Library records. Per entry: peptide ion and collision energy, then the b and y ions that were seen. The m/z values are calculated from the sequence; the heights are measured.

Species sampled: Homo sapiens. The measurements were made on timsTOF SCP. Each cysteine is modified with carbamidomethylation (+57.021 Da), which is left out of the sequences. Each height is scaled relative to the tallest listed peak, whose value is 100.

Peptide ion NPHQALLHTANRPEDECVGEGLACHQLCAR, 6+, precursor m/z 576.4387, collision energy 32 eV
406.187 64 y(3)
472.713 43 y(7)²⁺
508.232 87 y(8)²⁺
519.271 82 y(4)
593.284 96 y(10)²⁺
647.329 82 y(5)
661.342 77 b(6)
686.316 84 y(12)²⁺
784.388 100 y(6)

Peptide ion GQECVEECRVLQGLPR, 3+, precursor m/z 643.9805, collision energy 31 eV
315.130 80 b(3)
385.256 47 y(3)
442.277 100 y(4)
469.798 43 y(8)²⁺
475.161 22 b(4)
549.814 98 y(9)²⁺
570.336 37 y(5)
614.335 61 y(10)²⁺
624.261 50 b(10)²⁺
678.856 67 y(11)²⁺
683.420 30 y(6)
728.390 70 y(12)²⁺
782.488 43 y(7)
808.406 48 y(13)²⁺
872.927 86 y(14)²⁺
1148.446 15 b(9)

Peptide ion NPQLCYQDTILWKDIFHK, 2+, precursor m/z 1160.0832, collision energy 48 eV
284.172 78 y(2)
340.162 52 b(3)
431.240 39 y(3)
453.246 78 b(4)
544.324 100 y(4)
613.276 10 b(5)
659.351 49 y(5)
776.340 18 b(6)
787.446 74 y(6)
973.525 10 y(7)
1019.425 35 b(8)
1086.609 38 y(8)
1199.693 63 y(9)
1300.741 16 y(10)
1346.641 37 b(11)
1415.768 25 y(11)
1660.815 8 b(13)

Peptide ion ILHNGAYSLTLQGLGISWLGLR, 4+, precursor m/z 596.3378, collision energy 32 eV
322.698 88 y(5)²⁺
345.224 100 y(3)
366.214 85 y(6)²⁺
458.309 67 y(4)
478.277 74 b(4)
485.261 76 b(9)²⁺
606.336 46 b(6)
644.388 67 y(5)
731.420 84 y(6)
769.399 24 b(7)
856.431 61 b(8)
901.525 64 y(8)
1014.609 84 y(9)
1070.563 89 b(10)
1071.631 78 y(10)

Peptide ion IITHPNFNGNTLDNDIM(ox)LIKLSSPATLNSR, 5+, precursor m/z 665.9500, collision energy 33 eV
331.185 78 y(6)²⁺
376.194 53 y(3)
489.278 71 y(4)
590.326 13 y(5)
605.304 93 b(11)²⁺
719.360 100 b(13)²⁺
758.416 44 y(7)
823.446 57 b(7)
845.448 60 y(8)
994.510 55 b(9)

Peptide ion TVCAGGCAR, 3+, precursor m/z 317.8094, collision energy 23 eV
246.156 96 y(2)
361.154 94 b(3)
406.187 97 y(3)
463.208 100 y(4)
520.230 75 y(5)
591.267 63 y(6)

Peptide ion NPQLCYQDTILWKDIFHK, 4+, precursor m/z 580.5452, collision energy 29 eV
340.162 22 b(3)
431.240 9 y(3)
453.246 41 b(4)
543.808 100 y(8)²⁺
544.324 63 y(4)
613.276 59 b(5)
650.874 47 y(10)²⁺
659.351 91 y(5)
708.388 100 y(11)²⁺
772.417 62 y(12)²⁺
787.446 33 y(6)
853.949 61 y(13)²⁺
904.398 48 b(7)
973.525 50 y(7)

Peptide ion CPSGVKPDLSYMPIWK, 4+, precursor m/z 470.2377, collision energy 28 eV
333.192 48 y(2)
446.276 41 y(3)
501.213 23 b(5)
521.255 36 b(10)²⁺
543.329 100 y(4)
602.787 57 b(11)²⁺
625.318 37 y(10)²⁺
629.308 29 b(6)
954.471 27 b(9)
1041.503 43 b(10)

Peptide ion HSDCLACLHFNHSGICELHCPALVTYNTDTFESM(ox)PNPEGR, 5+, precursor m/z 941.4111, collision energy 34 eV
335.169 69 y(6)²⁺
408.687 65 y(7)²⁺
452.203 49 y(8)²⁺
458.236 24 y(4)
516.724 39 y(9)²⁺
572.279 14 y(5)
590.259 47 y(10)²⁺
669.331 100 y(6)
698.296 36 y(12)²⁺
748.820 40 y(13)²⁺
816.367 28 y(7)
903.399 55 y(8)
1032.442 68 y(9)
1179.510 19 y(10)
1208.033 36 y(21)²⁺

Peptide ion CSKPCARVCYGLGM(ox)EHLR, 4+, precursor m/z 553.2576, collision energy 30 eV
425.262 90 y(3)
436.226 71 y(7)²⁺
480.231 85 b(8)²⁺
554.305 35 y(4)
670.289 55 b(11)²⁺
675.818 59 y(11)²⁺
701.340 44 y(5)
755.342 63 b(13)²⁺
758.361 52 y(6)
860.387 100 b(7)
869.403 77 y(14)²⁺
928.467 42 y(8)